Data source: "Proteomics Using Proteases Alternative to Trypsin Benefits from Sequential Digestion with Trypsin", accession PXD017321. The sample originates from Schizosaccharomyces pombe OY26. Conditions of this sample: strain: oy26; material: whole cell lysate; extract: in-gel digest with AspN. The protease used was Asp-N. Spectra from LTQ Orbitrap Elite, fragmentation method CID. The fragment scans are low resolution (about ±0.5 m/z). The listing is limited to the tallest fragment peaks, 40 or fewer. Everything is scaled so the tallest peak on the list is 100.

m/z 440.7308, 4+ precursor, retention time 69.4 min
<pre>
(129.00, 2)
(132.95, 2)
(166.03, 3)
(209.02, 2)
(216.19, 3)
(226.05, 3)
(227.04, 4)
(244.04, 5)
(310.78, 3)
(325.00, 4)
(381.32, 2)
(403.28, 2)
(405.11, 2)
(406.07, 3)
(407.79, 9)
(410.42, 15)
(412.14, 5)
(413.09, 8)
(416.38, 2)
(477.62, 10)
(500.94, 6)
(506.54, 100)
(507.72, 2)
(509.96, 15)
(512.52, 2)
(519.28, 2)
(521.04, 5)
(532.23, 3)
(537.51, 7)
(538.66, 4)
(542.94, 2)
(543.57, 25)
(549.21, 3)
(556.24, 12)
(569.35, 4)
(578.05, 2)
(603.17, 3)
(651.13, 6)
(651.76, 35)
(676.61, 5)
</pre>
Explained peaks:
m/z 166.03: y1 +F
m/z 509.96: y8++
m/z 651.76: y10++ +PW
m/z 477.62: y11+++ +K
m/z 506.54: y12+++ +S
m/z 244.04: b2 +DQ
m/z 556.24: b5 +SKP
m/z 226.05: b2-H2O
m/z 227.04: b2-NH3
m/z 216.19: a2
Candidate peptides:
- DQSKPWEQPKELKF	99%
Molecular formula: C81H122N20O24; Error: +0.0 ppm; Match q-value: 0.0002; Taxon: Schizosaccharomyces pombe; Measured neutral mass: 1758.894 Da